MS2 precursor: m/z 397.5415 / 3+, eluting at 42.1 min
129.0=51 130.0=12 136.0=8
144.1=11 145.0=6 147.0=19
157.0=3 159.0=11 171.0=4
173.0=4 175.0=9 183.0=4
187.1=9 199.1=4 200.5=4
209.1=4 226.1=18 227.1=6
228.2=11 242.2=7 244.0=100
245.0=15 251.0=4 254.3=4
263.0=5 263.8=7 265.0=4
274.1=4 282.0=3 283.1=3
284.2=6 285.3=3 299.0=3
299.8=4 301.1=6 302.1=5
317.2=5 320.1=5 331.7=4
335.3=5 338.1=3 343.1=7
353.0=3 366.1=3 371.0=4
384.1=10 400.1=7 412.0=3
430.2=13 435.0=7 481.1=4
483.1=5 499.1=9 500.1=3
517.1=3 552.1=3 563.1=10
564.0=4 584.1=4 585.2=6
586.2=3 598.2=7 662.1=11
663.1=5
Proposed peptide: VKGDM(ox)DVSVPK
Reliability: probable
Alternative assignments: QDLEAM(ox)RRR (outside chance)
Mods: oxidation on M5
Chemical formula: C50H87N13O18S
Error: +1.2 ppm
Explained intensity: 45%
Residues the ladder does not order: V1-K2, G3-D4, M5-D6
Fragment ions (best match): 147.0 (y1); 244.0 (y2); 343.1 (y3); 430.2 (y4); 228.2 (b2); 400.1 (b4); 662.1 (b6); 129.0 (y1-H2O); 226.1 (y2-H2O); 663.1 (b6 iso1)

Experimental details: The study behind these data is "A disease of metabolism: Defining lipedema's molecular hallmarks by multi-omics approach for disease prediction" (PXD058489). Taxon: Homo sapiens. Sample details: run type: fraction series; material: subcutaneous adipose tissue; fraction: gel slice 1. The protease here was trypsin. Instrument: Orbitrap Fusion Lumos. MS2 resolution: low (0.5 m/z tolerance).